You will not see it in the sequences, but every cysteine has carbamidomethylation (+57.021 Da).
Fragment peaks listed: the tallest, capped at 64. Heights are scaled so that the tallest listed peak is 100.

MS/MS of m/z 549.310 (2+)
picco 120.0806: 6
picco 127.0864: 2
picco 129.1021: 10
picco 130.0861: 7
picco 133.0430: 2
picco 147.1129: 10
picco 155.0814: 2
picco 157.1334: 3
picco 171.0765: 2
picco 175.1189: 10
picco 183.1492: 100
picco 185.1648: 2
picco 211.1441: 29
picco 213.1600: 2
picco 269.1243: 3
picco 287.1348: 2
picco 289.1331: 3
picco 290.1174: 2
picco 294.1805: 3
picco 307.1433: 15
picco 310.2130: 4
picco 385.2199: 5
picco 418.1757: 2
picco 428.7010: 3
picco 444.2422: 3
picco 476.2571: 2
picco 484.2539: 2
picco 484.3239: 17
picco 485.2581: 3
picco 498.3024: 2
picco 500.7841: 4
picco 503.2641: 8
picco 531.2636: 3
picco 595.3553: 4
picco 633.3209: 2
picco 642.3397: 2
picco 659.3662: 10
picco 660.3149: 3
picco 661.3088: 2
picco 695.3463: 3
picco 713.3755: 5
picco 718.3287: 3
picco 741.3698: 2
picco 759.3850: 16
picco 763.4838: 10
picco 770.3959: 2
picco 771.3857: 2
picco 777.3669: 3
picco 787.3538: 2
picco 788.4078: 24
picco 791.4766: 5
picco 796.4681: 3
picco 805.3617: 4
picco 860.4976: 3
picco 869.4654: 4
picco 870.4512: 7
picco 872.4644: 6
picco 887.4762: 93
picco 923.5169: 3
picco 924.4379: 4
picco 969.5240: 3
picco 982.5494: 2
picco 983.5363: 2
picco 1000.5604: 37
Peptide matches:
- PIVERPVCK [0.99]
Monoisotopic mass: 1096.6063 Da | Explained intensity: 77% | Cleavages seen: 7 of 8 | Order taken from the database: P6-V7
Annotated peaks:
picco 120.0806: 6 "?"
picco 127.0864: 2 "?"
picco 129.1021: 10 "y1-H2O+"
picco 130.0861: 7 "y1-NH3+"
picco 133.0430: 2 "imm C(cam)"
picco 147.1129: 10 "y1+"
picco 155.0814: 2 "?"
picco 157.1334: 3 "?"
picco 171.0765: 2 "?"
picco 175.1189: 10 "?"
picco 183.1492: 100 "a2+"
picco 185.1648: 2 "internal-IV-CO"
picco 211.1441: 29 "b2+"
picco 213.1600: 2 "internal-IV"
picco 269.1243: 3 "?"
picco 287.1348: 2 "?"
picco 289.1331: 3 "y2-H2O+"
picco 290.1174: 2 "y2-NH3+"
picco 294.1805: 3 "?"
picco 307.1433: 15 "y2+"
picco 310.2130: 4 "b3+"
picco 385.2199: 5 "internal-VER"
picco 418.1757: 2 "?"
picco 428.7010: 3 "?"
picco 444.2422: 3 "y7++"
picco 476.2571: 2 "b8++"
picco 484.2539: 2 "?"
picco 484.3239: 17 "?"
picco 485.2581: 3 "?"
picco 498.3024: 2 "internal-IVER"
picco 500.7841: 4 "y8++"
picco 503.2641: 8 "y4+"
picco 531.2636: 3 "?"
picco 595.3553: 4 "b5+"
picco 633.3209: 2 "?"
picco 642.3397: 2 "y5-NH3+"
picco 659.3662: 10 "y5+"
picco 660.3149: 3 "?"
picco 661.3088: 2 "?"
picco 695.3463: 3 "?"
picco 713.3755: 5 "?"
picco 718.3287: 3 "?"
picco 741.3698: 2 "?"
picco 759.3850: 16 "?"
picco 763.4838: 10 "a7+"
picco 770.3959: 2 "y6-H2O+"
picco 771.3857: 2 "y6-NH3+"
picco 777.3669: 3 "?"
picco 787.3538: 2 "?"
picco 788.4078: 24 "y6+"
picco 791.4766: 5 "b7+"
picco 796.4681: 3 "?"
picco 805.3617: 4 "?"
picco 860.4976: 3 "?"
picco 869.4654: 4 "y7-H2O+"
picco 870.4512: 7 "y7-NH3+"
picco 872.4644: 6 "?"
picco 887.4762: 93 "y7+"
picco 923.5169: 3 "?"
picco 924.4379: 4 "?"
picco 969.5240: 3 "?"
picco 982.5494: 2 "y8-H2O+"
picco 983.5363: 2 "y8-NH3+"
picco 1000.5604: 37 "y8+"

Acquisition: Sample species: Homo sapiens. Experimental condition: clinical group: histologically normal; time: adult; material: gallbladder; extract: basic reversed-phase peptide fractionation; method: basic reversed-phase fractionation, LTQ Orbitrap Elite; fraction: 03. Frag. method: HCD.